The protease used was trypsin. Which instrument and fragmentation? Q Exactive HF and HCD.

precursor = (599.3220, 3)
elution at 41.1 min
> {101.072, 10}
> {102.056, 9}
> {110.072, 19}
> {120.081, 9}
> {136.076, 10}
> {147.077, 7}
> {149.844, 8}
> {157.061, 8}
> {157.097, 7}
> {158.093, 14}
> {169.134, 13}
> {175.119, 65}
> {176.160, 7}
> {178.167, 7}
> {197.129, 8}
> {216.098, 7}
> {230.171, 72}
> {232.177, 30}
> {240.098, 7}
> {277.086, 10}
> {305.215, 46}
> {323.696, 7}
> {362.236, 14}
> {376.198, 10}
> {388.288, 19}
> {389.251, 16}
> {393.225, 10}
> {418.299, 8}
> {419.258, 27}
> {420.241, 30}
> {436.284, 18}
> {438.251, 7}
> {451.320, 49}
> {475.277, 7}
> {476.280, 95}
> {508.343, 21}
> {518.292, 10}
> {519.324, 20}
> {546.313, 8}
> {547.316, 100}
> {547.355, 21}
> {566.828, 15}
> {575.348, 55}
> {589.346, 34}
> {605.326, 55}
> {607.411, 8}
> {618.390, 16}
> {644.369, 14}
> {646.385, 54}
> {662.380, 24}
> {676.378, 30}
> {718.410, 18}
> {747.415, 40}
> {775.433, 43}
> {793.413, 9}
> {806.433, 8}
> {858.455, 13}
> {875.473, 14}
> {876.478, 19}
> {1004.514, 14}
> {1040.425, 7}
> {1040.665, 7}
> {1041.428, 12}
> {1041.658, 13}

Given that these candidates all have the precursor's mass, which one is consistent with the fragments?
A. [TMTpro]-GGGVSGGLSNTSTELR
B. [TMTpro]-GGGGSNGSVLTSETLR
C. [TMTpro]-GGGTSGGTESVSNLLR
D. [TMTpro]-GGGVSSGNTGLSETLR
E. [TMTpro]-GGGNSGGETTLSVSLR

[TMTpro]-GGGVSSGNTGLSETLR, candidate D. Matched b and y fragment ions: 8 for A, 7 for B, 4 for C, 13 for D and 4 for E.

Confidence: very high
Marked peaks: 102.056 is imm E, 158.093 is y1-NH3+, 175.119 is y1+, 305.215 is tag ion, 362.236 is b1+, 389.251 is y3+, 419.258 is b2+, 476.280 is b3+, 518.292 is y4+, 547.355 is a4+, 575.348 is b4+, 605.326 is y5+, 644.369 is b5-H2O+, 662.380 is b5+, 718.410 is y6+, 775.433 is y7+, 806.433 is b7+, 876.478 is y8+
Another precursor seems to contribute: [TMTpro]-GGQVM[Oxidation]EQASPVFAR (3+), giving 393.225 is y3+, 547.316 is b3+, 589.346 is y5+, 646.385 is b4+, 676.378 is y6+, 747.415 is y7+, 875.473 is y8+, 1004.514 is y9+